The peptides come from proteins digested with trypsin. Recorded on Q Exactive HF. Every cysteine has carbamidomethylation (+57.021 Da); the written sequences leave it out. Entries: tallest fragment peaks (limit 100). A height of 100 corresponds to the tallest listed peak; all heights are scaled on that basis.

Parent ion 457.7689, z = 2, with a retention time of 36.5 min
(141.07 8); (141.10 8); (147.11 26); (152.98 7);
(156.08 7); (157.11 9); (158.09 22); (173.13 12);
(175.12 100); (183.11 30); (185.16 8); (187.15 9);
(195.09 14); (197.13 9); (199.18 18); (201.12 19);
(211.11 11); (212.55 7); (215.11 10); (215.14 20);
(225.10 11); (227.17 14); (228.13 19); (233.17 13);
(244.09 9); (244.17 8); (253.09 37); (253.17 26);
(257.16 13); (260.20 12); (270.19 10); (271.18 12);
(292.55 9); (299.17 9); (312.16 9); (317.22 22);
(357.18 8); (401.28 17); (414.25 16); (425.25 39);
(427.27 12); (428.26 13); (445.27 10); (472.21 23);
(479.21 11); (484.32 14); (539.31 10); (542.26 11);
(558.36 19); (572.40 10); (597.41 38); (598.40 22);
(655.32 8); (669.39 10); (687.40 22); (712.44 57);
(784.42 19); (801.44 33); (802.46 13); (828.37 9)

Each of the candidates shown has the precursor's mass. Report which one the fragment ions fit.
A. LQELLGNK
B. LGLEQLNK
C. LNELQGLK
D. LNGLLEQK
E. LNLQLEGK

Answer: C
Per candidate, the matched b and y ions number 2 for A, 2 for B, 9 for C, 4 for D and 4 for E.

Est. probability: 99%
Fragment ions: 147.11 [y1], 211.11 [b2-NH3], 228.13 [b2], 260.20 [y2], 299.17 [LQG internal], 317.22 [y3], 357.18 [b3], 428.26 [y4-NH3], 445.27 [y4], 558.36 [y5], 669.39 [y6-H2O], 687.40 [y6], 784.42 [y7-NH3], 801.44 [y7]